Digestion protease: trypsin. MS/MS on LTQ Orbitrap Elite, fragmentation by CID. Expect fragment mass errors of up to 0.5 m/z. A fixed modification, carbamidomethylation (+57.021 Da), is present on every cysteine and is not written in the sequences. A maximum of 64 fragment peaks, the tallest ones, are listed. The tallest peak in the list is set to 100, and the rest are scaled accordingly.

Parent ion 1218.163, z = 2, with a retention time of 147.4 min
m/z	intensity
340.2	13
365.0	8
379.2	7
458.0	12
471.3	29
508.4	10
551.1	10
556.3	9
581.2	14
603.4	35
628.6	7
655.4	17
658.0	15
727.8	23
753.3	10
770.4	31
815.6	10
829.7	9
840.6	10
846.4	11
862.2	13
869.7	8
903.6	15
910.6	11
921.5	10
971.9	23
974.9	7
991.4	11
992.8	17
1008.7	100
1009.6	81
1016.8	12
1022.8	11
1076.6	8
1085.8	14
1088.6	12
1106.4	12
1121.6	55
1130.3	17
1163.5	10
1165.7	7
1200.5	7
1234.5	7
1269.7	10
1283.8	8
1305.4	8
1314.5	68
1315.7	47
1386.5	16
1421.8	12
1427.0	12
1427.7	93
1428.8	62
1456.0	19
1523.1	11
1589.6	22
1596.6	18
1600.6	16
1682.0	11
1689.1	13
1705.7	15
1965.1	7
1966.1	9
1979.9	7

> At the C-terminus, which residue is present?
Q (glutamine).

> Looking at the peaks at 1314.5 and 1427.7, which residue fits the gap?
gap=113.2; residue=leucine or isoleucine (L/I); residue mass=113.1

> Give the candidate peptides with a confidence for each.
{"(pyro)-QAHVALQGDLNALLPALQQPLNQ": "99%"}

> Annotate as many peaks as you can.
471.3  y(4)
581.2  y(5)-H2O
603.4  b(6)
658.0  b(13)²⁺
770.4  b(8)-H2O
840.6  y(7)
903.6  b(9)
1008.7  y(9)
1009.6  y(9) iso1
1016.8  b(10)
1121.6  y(10)
1314.5  b(13)
1427.7  b(14)
1428.8  b(14) iso1
1965.1  b(19)
1966.1  b(19) iso1

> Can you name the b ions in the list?
b6, b9, b10, b13, b14 and b19.

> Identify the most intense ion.
Identity of m/z 1008.7: y(9) - the last 9 residues (PALQQPLNQ), charge 1+.

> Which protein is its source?
Putative acetolactate synthase isozyme 2 large subunit (ilvG, P0DP89), residues 305 to 327.